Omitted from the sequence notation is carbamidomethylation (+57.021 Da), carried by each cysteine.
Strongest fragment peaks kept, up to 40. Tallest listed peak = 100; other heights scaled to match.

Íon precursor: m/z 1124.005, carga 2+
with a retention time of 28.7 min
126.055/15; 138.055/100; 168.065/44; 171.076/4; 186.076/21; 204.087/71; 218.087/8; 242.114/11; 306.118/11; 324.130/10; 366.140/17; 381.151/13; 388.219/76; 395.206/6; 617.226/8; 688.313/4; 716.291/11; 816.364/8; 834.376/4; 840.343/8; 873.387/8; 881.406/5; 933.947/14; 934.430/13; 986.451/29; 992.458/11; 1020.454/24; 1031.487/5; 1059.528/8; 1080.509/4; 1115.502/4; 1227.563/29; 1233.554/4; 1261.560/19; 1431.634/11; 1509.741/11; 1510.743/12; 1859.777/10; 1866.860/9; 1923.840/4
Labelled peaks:
- y4, 388.219
- y10, 986.451
- y13 +P(ox)GA, 1227.563
- y20, 1866.860
- y20(2+), 933.947
- b3 +GEH, 324.130
- b4 +G, 381.151
- b9, 816.364
- b10 +G, 873.387
- b11 +F, 1020.454
- b14 +P(ox)GA, 1261.560
- b16 +P(ox)G, 1431.634
- b20, 1859.777
- b3-H2O, 306.118
- a11, 992.458
- prec-NH3(2+), 1115.502
- int. P(ox)G, 171.076
- int. P(ox)GA, 242.114
Proposed peptides: {"GEHGPP(ox)GPAGFP(ox)GAP(ox)GQNGEP(ox)GAK": "35%"}
Neutral mass: 2245.995 Da

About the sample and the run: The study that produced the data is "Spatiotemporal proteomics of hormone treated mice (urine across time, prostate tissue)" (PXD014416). Derived from Mus musculus. Enzyme used for proteolysis: trypsin. The instrument in this experiment was Q Exactive; ions were fragmented by HCD.